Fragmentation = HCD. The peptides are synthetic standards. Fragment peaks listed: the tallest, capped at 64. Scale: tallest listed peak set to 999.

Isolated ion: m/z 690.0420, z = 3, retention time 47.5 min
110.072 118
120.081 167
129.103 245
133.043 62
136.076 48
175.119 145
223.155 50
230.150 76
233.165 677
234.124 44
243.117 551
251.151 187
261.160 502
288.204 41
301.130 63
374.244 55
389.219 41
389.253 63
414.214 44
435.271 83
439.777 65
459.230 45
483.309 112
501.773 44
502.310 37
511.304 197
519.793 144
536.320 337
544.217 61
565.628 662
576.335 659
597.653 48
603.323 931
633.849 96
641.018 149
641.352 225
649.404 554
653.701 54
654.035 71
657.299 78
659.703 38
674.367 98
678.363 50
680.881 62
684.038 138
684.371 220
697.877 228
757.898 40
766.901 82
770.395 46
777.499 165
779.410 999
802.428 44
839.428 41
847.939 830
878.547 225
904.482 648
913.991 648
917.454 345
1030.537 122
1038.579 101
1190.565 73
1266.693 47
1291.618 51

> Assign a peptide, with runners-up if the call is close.
  FILHYQDLC[+57.0215]TKLTFLR, probability 0.99

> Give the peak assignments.
175.119  y1
288.204  y2
435.271  y3
536.320  y4
649.404  y5
777.499  y6
389.253  y6^2
878.547  y7
439.777  y7^2
1038.579  y8
519.793  y8^2
576.335  y9^2
1266.693  y10
633.849  y10^2
697.877  y11^2
779.410  y12^2
847.939  y13^2
565.628  y13^3
904.482  y14^2
603.323  y14^3
641.018  y15^3
261.160  b2
374.244  b3
511.304  b4
674.367  b5
802.428  b6
917.454  b7
459.230  b7^2
1030.537  b8
1190.565  b9
1291.618  b10
766.901  b12^2
839.428  y13-NH3^2
757.898  b12-H2O^2
233.165  a2
483.309  a4
684.038  prec-H2O^3
684.371  prec-NH3^3
223.155  int(LH-CO)
230.150  int(TK)
251.151  int(LH)
301.130  int(HY)
414.214  int(LHY)
544.217  int(HYQD)
110.072  imm. H
120.081  imm. F
133.043  imm. C(cam)
136.076  imm. Y
641.352  y15^3+i